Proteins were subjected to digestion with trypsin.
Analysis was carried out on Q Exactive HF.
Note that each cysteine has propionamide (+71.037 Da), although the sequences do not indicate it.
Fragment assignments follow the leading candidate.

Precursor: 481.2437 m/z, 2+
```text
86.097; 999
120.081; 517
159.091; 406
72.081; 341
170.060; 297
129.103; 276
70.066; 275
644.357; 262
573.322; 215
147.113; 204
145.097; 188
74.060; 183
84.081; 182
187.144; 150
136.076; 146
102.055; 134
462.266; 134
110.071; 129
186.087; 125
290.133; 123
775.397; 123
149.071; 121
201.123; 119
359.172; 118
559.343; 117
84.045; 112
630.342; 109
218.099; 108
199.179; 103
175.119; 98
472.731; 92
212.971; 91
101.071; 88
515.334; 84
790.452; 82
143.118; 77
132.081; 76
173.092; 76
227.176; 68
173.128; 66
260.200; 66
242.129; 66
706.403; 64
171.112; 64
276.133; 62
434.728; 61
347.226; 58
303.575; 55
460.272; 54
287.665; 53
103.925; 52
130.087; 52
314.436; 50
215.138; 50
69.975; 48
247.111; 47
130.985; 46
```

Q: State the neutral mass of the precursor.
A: In daltons, 960.473, from (m/z − 1.00728) × 2.

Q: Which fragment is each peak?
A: 147.113 is y1+ +K, 260.200 is y2+ +L, 347.226 is y3+ +S, 573.322 is y5+ +PE, 644.357 is y6+ +A, 775.397 is y7+ +M, 129.103 is y1-H2O+, 130.087 is y1-NH3+, 290.133 is a2+, 472.731 is p-NH3++, 70.066 is Imm-P, 84.045 is Imm-E-H2O, 84.081 is Imm-K-NH3, 86.097 is Imm-L/I, 102.055 is Imm-E, 159.091 is Imm-W

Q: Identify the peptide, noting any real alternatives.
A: WMAPESLK
Estimated probability: 99%
Close rivals: none close

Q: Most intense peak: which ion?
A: m/z 86.097 is assigned as Imm-L/I, that is, the immonium ion of leucine or isoleucine.

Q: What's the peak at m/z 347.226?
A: m/z 347.226 is due to y3+, that is, the last 3 residues (SLK), charge 1+.